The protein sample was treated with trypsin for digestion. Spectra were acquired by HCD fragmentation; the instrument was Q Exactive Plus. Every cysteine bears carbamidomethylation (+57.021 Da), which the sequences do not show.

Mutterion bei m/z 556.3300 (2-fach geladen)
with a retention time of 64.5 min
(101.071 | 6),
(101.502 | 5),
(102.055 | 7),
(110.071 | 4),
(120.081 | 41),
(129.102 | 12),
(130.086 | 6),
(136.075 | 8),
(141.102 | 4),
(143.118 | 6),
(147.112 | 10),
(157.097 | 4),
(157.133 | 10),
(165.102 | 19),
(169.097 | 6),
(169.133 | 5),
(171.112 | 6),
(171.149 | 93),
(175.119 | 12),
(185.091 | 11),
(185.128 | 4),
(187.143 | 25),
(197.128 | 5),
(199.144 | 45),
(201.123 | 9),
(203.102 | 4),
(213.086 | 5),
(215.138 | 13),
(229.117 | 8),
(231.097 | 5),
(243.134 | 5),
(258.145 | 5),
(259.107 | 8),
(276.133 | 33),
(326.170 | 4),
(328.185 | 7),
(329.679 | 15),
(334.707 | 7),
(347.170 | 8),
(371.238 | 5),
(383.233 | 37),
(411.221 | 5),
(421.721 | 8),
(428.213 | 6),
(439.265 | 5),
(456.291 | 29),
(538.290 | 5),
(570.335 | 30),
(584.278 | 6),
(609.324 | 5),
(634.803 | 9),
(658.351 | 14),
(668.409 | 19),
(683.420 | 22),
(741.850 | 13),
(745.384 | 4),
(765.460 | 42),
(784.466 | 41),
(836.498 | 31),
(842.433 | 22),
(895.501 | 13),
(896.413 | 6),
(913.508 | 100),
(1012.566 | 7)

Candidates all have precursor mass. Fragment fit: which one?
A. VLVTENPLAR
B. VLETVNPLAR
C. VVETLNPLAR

Candidate C, VVETLNPLAR.

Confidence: firm
Matched peaks: 102.055 (E immonium), 157.133 (internal LA-28), 171.149 (a2), 175.119 (y1), 185.128 (internal LA), 187.143 (internal TL-28), 197.128 (internal TL-18), 199.144 (b2), 201.123 (internal VE-28), 203.102 (internal ET-28), 213.086 (internal ET-18), 215.138 (internal TL), 229.117 (internal VE), 231.097 (internal ET), 328.185 (b3), 411.221 (b4-18), 439.265 (y4-17), 456.291 (y4), 570.335 (y5), 683.420 (y6), 784.466 (y7), 895.501 (y8-18), 913.508 (y8)